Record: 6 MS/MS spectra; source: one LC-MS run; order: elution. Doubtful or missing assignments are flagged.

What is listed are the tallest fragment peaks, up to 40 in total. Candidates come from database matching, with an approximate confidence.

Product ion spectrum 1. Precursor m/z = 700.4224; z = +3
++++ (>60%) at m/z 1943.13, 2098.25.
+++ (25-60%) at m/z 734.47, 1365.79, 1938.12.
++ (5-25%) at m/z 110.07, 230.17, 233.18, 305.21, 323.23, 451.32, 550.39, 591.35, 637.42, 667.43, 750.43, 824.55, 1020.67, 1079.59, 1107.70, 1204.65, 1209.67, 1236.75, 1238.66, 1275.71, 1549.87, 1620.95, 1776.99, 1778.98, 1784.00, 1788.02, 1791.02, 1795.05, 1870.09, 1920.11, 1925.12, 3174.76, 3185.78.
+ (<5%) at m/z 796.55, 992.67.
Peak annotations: 305.21 (intact tag) | 451.32 (y1) | 992.67 (b4) | 1107.70 (b5) | 1236.75 (b6)
ID: [TMTpro]-K[TMTpro]VGVDEVSPEK[TMTpro]
Confidence: 0.45
Other candidates: [TMTpro]-SPK[TMTpro]IDSEVSPK[TMTpro] (0.20); [TMTpro]-SK[TMTpro]PIDSEVSPK[TMTpro] (0.05); [TMTpro]-GK[TMTpro]PEDVMPSVK[TMTpro] (0.05)
Measured neutral mass: 2098.245 Da

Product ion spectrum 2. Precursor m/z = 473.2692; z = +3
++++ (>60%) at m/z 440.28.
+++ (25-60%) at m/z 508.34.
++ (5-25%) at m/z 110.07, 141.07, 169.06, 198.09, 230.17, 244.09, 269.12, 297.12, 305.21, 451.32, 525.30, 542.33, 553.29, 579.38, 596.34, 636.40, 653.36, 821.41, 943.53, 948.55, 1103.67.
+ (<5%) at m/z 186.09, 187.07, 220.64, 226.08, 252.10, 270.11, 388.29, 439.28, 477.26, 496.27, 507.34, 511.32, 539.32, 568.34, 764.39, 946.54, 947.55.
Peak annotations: 186.09 (internal GGA) | 305.21 (intact tag) | 451.32 (y1) | 508.34 (y2) | 579.38 (y3) | 636.40 (y4) | 764.39 (b5-18) | 821.41 (b6-18)
ID: [TMTpro]-EGGAYGAGK[TMTpro]
Confidence: 0.85
Chemical formula: C50[13C]14H102N12[15N]4O19
Precursor error: -0.0 ppm
Explained intensity: 31%
Species: Rattus norvegicus
Measured neutral mass: 1416.786 Da
Order not fixed by the main ion series: E1-Y5

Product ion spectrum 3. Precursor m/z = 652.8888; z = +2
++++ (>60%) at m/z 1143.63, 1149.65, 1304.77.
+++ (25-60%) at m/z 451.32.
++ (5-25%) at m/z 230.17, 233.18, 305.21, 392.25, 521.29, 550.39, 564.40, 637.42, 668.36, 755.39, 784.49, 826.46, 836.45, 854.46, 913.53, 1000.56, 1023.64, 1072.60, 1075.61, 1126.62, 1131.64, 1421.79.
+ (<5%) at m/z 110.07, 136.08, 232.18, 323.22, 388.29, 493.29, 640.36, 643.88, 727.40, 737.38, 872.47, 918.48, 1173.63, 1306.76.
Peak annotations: no assignments
ID: not identified
Measured neutral mass: 1303.763 Da

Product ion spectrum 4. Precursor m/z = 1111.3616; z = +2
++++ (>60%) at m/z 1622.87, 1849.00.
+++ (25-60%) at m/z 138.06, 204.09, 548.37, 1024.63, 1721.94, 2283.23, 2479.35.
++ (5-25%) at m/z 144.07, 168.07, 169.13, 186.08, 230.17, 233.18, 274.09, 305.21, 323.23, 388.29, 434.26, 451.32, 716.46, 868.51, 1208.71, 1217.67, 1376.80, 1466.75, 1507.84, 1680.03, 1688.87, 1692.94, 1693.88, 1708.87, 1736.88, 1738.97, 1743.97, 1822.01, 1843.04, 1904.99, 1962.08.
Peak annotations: no assignments
ID: not identified
Measured neutral mass: 2220.709 Da

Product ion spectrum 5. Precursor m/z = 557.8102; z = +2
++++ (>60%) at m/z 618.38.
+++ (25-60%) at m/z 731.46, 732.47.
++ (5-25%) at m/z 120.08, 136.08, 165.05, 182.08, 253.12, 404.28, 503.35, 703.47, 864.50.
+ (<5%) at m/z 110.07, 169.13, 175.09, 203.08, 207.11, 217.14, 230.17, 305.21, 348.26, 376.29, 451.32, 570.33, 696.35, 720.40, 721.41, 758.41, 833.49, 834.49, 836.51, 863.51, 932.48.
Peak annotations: no assignments
ID: not identified
Measured neutral mass: 1113.606 Da

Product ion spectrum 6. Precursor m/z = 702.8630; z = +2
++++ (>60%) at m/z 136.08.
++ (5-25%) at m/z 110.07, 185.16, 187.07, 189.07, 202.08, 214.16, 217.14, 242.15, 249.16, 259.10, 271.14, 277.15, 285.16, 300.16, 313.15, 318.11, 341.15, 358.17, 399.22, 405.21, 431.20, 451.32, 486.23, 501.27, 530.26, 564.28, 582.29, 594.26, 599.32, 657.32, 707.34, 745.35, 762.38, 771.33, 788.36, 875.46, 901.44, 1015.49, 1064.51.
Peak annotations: no assignments
ID: unassigned
Measured neutral mass: 1403.711 Da

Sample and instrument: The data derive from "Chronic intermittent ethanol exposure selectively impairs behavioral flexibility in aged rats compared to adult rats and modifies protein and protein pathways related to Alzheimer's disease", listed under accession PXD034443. Sampled organism(s): Rattus norvegicus. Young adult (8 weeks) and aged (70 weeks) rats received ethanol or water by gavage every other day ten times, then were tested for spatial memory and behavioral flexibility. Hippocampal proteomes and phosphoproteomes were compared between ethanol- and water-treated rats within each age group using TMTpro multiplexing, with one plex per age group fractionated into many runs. Conditions of this sample: material: hippocampus; time: young adult (8 weeks old at start); tmt mix: ethanol gavage and water gavage rats; fraction: 5. The protease used was trypsin. MS used: Q Exactive HF.